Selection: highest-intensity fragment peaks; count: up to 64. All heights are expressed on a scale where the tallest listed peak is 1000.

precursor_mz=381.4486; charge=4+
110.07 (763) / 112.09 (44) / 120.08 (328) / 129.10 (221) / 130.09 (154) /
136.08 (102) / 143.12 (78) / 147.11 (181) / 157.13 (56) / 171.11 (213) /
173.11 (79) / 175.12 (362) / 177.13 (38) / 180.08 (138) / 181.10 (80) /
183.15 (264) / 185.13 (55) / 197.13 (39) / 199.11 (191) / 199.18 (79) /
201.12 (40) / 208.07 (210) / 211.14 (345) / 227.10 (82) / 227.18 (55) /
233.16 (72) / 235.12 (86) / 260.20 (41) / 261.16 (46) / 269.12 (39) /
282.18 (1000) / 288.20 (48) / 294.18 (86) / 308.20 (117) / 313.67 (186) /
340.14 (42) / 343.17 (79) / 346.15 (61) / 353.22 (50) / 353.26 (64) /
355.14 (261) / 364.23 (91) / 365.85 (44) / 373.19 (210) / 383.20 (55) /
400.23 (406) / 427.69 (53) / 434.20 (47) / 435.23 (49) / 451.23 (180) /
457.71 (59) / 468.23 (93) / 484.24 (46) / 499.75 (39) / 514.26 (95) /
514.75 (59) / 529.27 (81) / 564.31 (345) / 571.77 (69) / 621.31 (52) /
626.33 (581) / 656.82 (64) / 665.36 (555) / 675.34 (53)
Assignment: no reliable match
Observed mass: 1521.765 Da

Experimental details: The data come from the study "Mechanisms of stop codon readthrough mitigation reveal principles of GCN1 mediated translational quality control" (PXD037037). Organisms in this study: Caenorhabditis elegans and Homo sapiens. The protease here was trypsin. The mass spectrometer used was Q Exactive HF, with HCD as the fragmentation method.